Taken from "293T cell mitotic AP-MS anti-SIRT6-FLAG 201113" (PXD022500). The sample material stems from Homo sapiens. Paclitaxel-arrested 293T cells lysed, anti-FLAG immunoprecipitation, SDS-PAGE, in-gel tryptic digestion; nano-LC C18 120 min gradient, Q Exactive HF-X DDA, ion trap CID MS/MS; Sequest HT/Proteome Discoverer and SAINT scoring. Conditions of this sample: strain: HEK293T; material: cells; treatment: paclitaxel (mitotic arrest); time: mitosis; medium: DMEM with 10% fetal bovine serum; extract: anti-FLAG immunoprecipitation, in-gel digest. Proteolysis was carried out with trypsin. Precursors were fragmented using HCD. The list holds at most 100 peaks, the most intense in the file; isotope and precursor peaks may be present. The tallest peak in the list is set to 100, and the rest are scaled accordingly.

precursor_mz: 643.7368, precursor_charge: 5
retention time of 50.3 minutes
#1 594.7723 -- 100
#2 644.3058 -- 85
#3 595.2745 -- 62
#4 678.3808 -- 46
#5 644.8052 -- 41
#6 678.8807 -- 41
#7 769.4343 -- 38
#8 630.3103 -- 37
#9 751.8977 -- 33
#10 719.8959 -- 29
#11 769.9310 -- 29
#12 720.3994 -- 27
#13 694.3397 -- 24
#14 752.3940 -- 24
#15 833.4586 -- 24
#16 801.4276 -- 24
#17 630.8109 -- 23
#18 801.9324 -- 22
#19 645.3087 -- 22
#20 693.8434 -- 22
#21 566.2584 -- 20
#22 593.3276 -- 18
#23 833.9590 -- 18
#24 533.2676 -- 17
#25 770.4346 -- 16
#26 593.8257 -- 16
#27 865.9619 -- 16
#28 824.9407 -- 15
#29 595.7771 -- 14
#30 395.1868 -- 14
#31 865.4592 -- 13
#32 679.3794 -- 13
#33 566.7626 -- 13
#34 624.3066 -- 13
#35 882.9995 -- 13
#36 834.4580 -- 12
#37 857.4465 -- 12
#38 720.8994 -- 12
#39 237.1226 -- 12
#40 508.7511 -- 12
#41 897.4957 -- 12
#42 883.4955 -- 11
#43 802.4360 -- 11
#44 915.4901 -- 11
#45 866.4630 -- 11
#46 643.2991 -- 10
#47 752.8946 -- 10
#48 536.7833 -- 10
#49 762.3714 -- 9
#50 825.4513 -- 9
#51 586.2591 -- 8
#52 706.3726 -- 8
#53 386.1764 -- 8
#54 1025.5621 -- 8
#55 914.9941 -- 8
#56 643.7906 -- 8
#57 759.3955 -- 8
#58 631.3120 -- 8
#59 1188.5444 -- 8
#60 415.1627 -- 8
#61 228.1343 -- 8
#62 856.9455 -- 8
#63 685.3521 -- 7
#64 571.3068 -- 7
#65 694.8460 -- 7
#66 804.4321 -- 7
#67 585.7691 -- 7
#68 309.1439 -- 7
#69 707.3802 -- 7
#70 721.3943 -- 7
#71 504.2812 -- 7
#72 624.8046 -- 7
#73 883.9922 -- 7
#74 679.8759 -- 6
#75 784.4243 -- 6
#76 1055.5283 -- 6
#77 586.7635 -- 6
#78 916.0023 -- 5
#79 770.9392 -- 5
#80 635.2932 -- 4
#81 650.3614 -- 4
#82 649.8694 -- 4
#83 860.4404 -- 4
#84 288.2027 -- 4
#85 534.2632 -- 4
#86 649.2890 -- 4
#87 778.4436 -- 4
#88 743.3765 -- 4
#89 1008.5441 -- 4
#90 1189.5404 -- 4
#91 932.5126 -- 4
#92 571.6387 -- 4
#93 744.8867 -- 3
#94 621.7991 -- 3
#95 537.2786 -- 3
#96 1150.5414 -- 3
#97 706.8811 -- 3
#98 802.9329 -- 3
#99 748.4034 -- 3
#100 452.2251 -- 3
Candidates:
1. HVDAH[Carbamidomethyl]ATLNDGVVVQVM[Oxidation]GLLSNNNQALRR [doubtful, 20%]
2. [Carbamidomethyl]-HVDAHATLNDGVVVQVM[Oxidation]GLLSNNNQALRR [doubtful, 20%]
3. H[Carbamidomethyl]VDAHATLNDGVVVQVM[Oxidation]GLLSNNNQALRR [doubtful, 20%]
4. HVD[Carbamidomethyl]AHATLNDGVVVQVM[Oxidation]GLLSNNNQALRR [doubtful, 10%]
5. none of these [doubtful, 30%]
Precursor neutral mass: 3213.648 Da
Annotation for the first candidate: 228.1343 (internal LN), 309.1439 (b5²⁺), 386.1764 (b7-H2O²⁺), 395.1868 (b7²⁺), 508.7511 (b9²⁺), 536.7833 (y9²⁺), 566.2584 (b10²⁺), 566.7626 (b10²⁺+i), 585.7691 (b11-H2O²⁺), 586.2591 (b11-NH3²⁺), 586.7635 (b11-NH3²⁺+i), 593.3276 (y10²⁺), 593.8257 (y10²⁺+i), 594.7723 (b11²⁺), 595.2745 (b11²⁺+i), 595.7771 (b11²⁺+2i), 649.8694 (y11²⁺), 678.3808 (y12²⁺), 678.8807 (y12²⁺+i), 679.3794 (y12²⁺+2i), 679.8759 (y12²⁺+3i), 693.8434 (b13²⁺), 694.3397 (b13²⁺+i), 694.8460 (b13²⁺+2i), 719.8959 (y13-CH4SO²⁺), 720.3994 (y13-CH4SO²⁺+i), 720.8994 (y13-CH4SO²⁺+2i), 721.3943 (y13-CH4SO²⁺+3i), 743.3765 (b14²⁺), 751.8977 (y13²⁺), 752.3940 (y13²⁺+i), 752.8946 (y13²⁺+2i), 769.4343 (y14-CH4SO²⁺), 769.9310 (y14-CH4SO²⁺+i), 770.4346 (y14-CH4SO²⁺+2i), 770.9392 (y14-CH4SO²⁺+3i), 801.4276 (y14²⁺), 801.9324 (y14²⁺+i), 802.4360 (y14²⁺+2i), 802.9329 (y14²⁺+3i), 833.4586 (y15-CH4SO²⁺), 833.9590 (y15-CH4SO²⁺+i), 834.4580 (y15-CH4SO²⁺+2i), 856.9455 (b16²⁺), 857.4465 (b16²⁺+i), 865.4592 (y15²⁺), 865.9619 (y15²⁺+i), 866.4630 (y15²⁺+2i), 882.9995 (y16-CH4SO²⁺), 883.4955 (y16-CH4SO²⁺+i), 883.9922 (y16-CH4SO²⁺+2i), 914.9941 (y16²⁺), 915.4901 (y16²⁺+i), 1055.5283 (y9-NH3), 1188.5444 (b11), 1189.5404 (b11+i)